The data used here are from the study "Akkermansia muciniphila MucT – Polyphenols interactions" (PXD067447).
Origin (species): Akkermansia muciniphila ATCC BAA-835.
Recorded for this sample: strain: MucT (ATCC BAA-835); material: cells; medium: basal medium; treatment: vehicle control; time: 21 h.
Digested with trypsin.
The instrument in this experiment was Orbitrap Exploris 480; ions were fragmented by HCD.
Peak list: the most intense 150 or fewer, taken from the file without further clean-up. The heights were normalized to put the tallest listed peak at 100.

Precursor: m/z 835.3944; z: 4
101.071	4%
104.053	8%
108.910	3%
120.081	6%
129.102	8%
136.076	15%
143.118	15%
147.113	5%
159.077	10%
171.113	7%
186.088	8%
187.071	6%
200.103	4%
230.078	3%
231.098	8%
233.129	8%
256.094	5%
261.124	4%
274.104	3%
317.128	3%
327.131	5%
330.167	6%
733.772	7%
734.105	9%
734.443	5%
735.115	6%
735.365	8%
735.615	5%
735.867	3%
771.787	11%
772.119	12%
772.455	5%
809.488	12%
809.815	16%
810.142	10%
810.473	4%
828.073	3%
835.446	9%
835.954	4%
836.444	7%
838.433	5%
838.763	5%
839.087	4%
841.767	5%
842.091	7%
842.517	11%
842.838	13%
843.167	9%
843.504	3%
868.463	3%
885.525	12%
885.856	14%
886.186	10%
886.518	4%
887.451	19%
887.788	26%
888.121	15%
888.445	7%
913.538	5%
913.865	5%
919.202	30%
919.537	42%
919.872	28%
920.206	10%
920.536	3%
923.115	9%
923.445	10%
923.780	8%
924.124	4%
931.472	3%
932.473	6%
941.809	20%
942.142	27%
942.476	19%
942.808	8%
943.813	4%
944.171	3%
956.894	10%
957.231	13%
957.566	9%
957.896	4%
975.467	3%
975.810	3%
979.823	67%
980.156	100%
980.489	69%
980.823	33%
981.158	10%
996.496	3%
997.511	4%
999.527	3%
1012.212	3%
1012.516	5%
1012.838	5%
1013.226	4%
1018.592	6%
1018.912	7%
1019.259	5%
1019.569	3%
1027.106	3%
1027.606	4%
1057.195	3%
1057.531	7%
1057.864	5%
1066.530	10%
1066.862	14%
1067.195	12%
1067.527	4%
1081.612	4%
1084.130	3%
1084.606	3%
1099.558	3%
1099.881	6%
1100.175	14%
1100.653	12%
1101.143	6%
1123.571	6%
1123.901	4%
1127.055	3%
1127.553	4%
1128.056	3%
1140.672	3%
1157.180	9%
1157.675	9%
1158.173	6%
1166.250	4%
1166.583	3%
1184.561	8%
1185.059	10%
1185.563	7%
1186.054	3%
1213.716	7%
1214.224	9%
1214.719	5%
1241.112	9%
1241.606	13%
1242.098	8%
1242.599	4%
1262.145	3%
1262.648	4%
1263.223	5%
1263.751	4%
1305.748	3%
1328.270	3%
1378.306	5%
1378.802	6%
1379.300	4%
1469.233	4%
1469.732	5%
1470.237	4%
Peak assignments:
- y8, 931.472
- y16^2+, 996.496
- y18^2+, 1127.055
- y19^2+, 1184.561
- y20^2+, 1241.112
- b2, 187.071
- b3, 274.104
- b3-H2O, 256.094
- b4-H2O, 327.131
- a2, 159.077
- immonium Q, 101.071
- immonium F, 120.081
- immonium Y, 136.076
- y18^2+ 13C, 1127.553
- y18^2+ 13C2, 1128.056
- y19^2+ 13C, 1185.059
- y19^2+ 13C2, 1185.563
- y20^2+ 13C, 1241.606
- y20^2+ 13C2, 1242.098
- y20^2+ 13C3, 1242.599
Putative IDs:
  DASAANDNVIDNFEQIFRHYSPDTNCRIL: 90%
Theoretical neutral mass: 3337.5422 Da; Precursor mass error: +1.9 ppm; Matched intensity: 10%; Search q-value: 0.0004; Stretches of unproven order: D1-A2, A4-V9, N12-F13, E14-S21, P22-L29